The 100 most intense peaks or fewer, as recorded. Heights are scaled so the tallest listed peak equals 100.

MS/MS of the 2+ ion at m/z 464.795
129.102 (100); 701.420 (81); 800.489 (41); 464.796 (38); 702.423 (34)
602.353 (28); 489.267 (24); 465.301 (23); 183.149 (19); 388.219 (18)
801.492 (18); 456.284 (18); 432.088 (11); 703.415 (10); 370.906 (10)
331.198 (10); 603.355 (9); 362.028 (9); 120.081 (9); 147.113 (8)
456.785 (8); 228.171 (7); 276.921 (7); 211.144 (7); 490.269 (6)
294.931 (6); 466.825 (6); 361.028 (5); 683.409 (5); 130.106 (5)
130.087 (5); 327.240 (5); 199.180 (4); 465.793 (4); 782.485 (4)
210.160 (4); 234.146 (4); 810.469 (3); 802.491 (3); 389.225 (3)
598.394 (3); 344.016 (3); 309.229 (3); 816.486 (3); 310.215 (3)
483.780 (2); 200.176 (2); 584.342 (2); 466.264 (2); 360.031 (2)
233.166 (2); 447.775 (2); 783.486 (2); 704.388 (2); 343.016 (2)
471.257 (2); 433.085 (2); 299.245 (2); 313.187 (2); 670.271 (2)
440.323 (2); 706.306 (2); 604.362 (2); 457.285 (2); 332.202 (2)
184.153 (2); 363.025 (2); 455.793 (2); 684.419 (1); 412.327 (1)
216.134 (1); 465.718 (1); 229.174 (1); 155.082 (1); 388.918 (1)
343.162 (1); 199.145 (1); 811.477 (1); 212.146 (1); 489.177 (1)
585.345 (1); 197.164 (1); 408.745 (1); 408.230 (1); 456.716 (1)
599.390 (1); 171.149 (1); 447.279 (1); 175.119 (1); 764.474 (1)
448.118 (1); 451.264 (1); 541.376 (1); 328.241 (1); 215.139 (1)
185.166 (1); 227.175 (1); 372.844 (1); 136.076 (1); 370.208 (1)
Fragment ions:
147.11 y1 +K
234.15 y2 +S
331.20 y3 +P
388.22 y4 +G
489.27 y5 +T
602.35 y6 +L
701.42 y7 +V
800.49 y8 +V
228.17 b2 +KV
327.24 b3 +V
440.32 b4 +L
541.38 b5 +T
598.39 b6 +G
782.49 b8 +PS
129.10 y1-H2O
130.09 y1-NH3
216.13 y2-H2O
313.19 y3-H2O
370.21 y4-H2O
471.26 y5-H2O
584.34 y6-H2O
683.41 y7-H2O
210.16 b2-H2O
211.14 b2-NH3
309.23 b3-H2O
310.22 b3-NH3
764.47 b8-H2O
200.18 a2
299.25 a3
412.33 a4
455.79 prec-H2O 2+
456.28 prec-NH3 2+
464.80 prec 2+
155.08 internal GP
171.15 internal VV-CO
199.15 internal VV
215.14 internal LT
343.16 internal TGPS
130.11 y1-H2O isotope
212.15 b2-NH3 isotope
229.17 b2 isotope
328.24 b3 isotope
332.20 y3 isotope
389.23 y4 isotope
456.79 prec-NH3 2+ isotope
457.29 prec-NH3 2+ 2nd isotope
465.30 prec 2+ isotope
490.27 y5 isotope
585.35 y6-H2O isotope
603.36 y6 isotope
604.36 y6 2nd isotope
684.42 y7-H2O isotope
702.42 y7 isotope
783.49 b8 isotope
801.49 y8 isotope
802.49 y8 2nd isotope
Top candidate: KVVLTGPSK - 99%
Mods: none; Elemental formula: C42H77N11O12; Monoisotopic mass: 927.5753 Da; Explained intensity: 79%; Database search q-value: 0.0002; Precursor neutral mass: 927.575 Da; Order taken from the database: none

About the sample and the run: enzyme=trypsin. Spectra from LTQ Orbitrap Elite, fragmentation method HCD.